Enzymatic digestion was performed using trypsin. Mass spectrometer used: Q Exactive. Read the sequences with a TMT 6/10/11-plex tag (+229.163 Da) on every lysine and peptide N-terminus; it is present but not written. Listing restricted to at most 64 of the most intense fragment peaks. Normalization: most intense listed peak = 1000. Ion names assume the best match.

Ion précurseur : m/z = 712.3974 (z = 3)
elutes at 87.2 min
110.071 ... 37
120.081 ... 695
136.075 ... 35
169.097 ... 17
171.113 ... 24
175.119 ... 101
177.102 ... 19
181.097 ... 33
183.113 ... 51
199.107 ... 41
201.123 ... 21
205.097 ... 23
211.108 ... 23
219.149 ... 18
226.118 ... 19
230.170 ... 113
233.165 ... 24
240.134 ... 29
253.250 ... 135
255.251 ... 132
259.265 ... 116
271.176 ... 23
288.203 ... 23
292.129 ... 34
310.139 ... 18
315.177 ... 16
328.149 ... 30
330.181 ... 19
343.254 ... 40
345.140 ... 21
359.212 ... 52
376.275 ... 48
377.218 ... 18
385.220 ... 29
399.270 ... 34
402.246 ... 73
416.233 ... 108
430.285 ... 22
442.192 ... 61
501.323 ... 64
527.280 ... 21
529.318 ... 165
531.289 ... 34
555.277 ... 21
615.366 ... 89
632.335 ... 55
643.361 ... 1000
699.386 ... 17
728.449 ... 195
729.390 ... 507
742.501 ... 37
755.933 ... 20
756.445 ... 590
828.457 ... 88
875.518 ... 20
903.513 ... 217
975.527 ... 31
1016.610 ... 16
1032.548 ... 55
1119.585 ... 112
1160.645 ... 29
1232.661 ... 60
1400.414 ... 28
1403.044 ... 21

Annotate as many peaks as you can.
y1 +R	175.119
y2 +L	288.203
y3 +N	402.246
y4 +E	531.289
y5 +T	632.335
y6 +P	729.390
y7 +V	828.457
y8 +F	975.527
y9 +G	1032.548
y10 +S	1119.585
y11 +L	1232.661
b1 +E	359.212
b2 +G	416.233
b3 +I	529.318
b4 +N	643.361
b5 +I	756.445
b6 +F	903.513
b9 +LSG	1160.645
y2-17	271.176
y3-17	385.220
a3	501.323
a4	615.366
a5	728.449
a6	875.518
int GI	171.113
int GF-28	177.102
int PT-18	181.097
int LS-18	183.113
int PT	199.107
int LS	201.123
int GF	205.097
int SGF	292.129
int PTE-18	310.139
int PTE	328.149
int TEN	345.140
int PTEN	442.192
int PTENL	555.277
immonium F	120.081
whole tag	230.170

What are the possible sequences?
EGINIFLSGFVPTENLR
Reliability: 99%

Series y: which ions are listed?
y1, y2, y3, y4, y5, y6, y7, y8, y9, y10 and y11.